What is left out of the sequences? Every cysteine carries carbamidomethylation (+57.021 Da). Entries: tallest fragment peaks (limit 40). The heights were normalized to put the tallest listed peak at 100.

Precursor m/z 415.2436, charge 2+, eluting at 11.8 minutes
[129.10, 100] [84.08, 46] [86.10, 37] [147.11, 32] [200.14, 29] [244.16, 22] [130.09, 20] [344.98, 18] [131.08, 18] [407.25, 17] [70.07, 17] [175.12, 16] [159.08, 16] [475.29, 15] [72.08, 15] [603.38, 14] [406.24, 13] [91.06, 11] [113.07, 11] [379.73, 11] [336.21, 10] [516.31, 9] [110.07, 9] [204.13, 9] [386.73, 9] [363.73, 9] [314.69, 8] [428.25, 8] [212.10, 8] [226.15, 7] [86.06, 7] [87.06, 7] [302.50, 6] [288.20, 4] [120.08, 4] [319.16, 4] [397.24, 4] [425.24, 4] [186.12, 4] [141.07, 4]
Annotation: 147.11 [y1 +K] | 244.16 [y2 +P] | 336.21 [y6^2] | 386.73 [y7^2 +T] | 159.08 [b2 +GT] | 129.10 [y1-H2O] | 130.09 [y1-NH3] | 226.15 [y2-H2O] | 141.07 [b2-H2O] | 212.10 [b3-H2O] | 131.08 [a2] | 406.24 [parent-H2O^2] | 428.25 [internal ADKL] | 70.07 [imm. P] | 84.08 [imm. K-NH3] | 86.10 [imm. L/I]
Peptide: GTADKLPK (99%)
Modifications: none
Theoretical neutral mass: 828.4705 Da
Backbone bonds with an ion: 4 of 7
Taxon: Nasonia vitripennis

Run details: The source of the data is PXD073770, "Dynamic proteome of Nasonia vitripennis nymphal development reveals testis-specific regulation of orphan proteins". Sample species: Nasonia vitripennis. The sample was digested using trypsin. Instrument for these spectra: Q Exactive HF.